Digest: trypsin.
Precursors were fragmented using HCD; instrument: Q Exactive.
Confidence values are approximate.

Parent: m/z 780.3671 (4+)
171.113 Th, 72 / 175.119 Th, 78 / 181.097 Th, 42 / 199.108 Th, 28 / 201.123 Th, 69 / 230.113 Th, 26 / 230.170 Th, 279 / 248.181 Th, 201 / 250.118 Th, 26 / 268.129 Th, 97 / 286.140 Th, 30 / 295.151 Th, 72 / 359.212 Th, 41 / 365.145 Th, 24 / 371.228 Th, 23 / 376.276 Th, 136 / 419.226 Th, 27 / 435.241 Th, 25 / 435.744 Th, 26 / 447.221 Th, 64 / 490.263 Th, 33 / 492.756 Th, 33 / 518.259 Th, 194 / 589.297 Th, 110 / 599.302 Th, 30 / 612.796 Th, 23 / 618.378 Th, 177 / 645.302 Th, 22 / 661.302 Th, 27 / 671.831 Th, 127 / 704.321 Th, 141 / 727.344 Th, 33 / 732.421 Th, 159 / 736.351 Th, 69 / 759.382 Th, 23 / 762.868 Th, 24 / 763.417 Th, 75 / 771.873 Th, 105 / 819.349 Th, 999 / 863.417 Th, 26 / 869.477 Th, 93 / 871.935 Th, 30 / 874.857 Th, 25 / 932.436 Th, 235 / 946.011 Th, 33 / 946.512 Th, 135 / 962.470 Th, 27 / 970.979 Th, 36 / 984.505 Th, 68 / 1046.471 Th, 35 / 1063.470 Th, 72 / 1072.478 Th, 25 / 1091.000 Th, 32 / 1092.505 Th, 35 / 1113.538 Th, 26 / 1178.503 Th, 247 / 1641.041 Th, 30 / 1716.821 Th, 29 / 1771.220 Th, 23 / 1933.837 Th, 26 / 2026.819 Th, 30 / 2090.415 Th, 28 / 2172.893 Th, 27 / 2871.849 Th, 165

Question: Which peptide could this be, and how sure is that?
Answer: {"(+229.16)-GC(+57.02)AADDIMDPTSLAETQEDHNGGQK(+229.16)": "99%"}

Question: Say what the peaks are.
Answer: 819.349 b6; 230.170 intact tag; 1178.503 b9; 932.436 b7; 518.259 b3; 618.378 y4; 732.421 y5; 704.321 b5; 376.276 y1; 671.831 y10²⁺; 589.297 b4; 771.873 y12²⁺; 268.129 PTS-H2O internal; 869.477 y6; 171.113 PT-CO internal; 1063.470 b8; 201.123 SL internal; 736.351 y11²⁺; 984.505 y7; 447.221 b2; 181.097 PT-H2O internal; 970.979 y16²⁺; 727.344 y11-H2O²⁺; 490.263 a3; 492.756 y7²⁺; 599.302 PTSLAE internal; 871.935 y14²⁺; 286.140 PTS internal; 199.108 PT internal; 962.470 y16-NH3²⁺; 419.226 a2; 1113.538 y8; 230.113 TQ internal; 435.744 y6²⁺+i; 863.417 y14-NH3²⁺; 435.241 y6²⁺; 762.868 y12-H2O²⁺; 612.796 y9-NH3²⁺

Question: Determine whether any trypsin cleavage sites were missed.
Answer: None.

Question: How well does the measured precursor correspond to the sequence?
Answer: m/z (calc) = 780.3669; error = +0.3 ppm.

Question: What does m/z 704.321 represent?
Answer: m/z: 704.321 | Ion: b5 | Description: the first 5 residues (GCAAD), charge 1+

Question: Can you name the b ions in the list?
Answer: b2, b3, b4, b5, b6, b7, b8 and b9.